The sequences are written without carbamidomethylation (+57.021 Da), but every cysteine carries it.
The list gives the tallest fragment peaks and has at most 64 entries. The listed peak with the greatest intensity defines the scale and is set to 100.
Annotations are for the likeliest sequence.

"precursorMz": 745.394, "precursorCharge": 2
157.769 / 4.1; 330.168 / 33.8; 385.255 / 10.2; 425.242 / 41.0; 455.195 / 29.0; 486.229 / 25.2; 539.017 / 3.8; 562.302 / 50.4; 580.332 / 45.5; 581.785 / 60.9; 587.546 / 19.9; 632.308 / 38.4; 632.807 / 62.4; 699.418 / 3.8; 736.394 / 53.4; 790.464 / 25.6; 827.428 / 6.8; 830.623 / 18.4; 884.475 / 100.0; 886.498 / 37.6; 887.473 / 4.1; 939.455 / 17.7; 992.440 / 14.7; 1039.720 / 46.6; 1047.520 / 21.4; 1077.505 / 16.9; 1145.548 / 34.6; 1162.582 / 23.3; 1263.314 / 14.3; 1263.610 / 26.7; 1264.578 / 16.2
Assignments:
- 385.26: y3
- 884.48: y8
- 581.79: y10^2+
- 1263.61: y11
- 632.31: y11^2+
- 425.24: b4-H2O
- 736.39: parent-H2O^2+
- 330.17: internal LTD
Possible peptides: {"ILTDYGFTGHPLR": "fairly high"}
PTMs: none | Formula: C69H104N18O19 | Calculated mass: 1488.7725 Da | Share of listed intensity explained: 40% | Cleavages seen: 4 of 12 | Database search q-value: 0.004 | Precursor neutral mass: 1488.773 Da | Order not fixed by the main ion series: D4-Y5, G6-H10, P11-R13

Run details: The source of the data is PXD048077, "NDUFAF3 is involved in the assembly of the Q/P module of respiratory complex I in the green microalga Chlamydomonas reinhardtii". Biological source: Chlamydomonas reinhardtii. Protease used: trypsin. MS/MS acquired on Q Exactive.